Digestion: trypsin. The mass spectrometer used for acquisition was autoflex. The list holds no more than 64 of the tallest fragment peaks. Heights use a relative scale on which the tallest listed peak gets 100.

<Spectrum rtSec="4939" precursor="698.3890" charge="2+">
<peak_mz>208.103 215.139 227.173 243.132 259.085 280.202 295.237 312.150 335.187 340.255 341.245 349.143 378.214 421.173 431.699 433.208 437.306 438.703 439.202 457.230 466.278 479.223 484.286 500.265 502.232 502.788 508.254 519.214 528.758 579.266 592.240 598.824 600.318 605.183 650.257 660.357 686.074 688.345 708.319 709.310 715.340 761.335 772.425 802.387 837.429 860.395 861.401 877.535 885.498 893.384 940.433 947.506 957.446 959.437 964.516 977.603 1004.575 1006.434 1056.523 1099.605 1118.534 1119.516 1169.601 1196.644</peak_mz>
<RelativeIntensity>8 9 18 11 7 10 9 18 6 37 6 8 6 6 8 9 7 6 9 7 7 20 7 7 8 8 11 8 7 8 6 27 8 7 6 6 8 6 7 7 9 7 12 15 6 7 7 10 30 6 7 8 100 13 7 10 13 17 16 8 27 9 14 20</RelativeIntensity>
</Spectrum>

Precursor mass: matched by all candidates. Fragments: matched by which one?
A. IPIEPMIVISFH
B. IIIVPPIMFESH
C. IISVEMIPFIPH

Choice B (IIIVPPIMFESH).

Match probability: 0.99
Fragment annotation: y4 519.214 | y5 650.257 | y7 860.395 | y8 957.446 | y8++ 479.223 | y9 1056.523 | y9++ 528.758 | y10 1169.601 | b2 227.173 | b3 340.255 | b8 877.535 | PPIMFE internal 715.340 | y7 iso1 861.401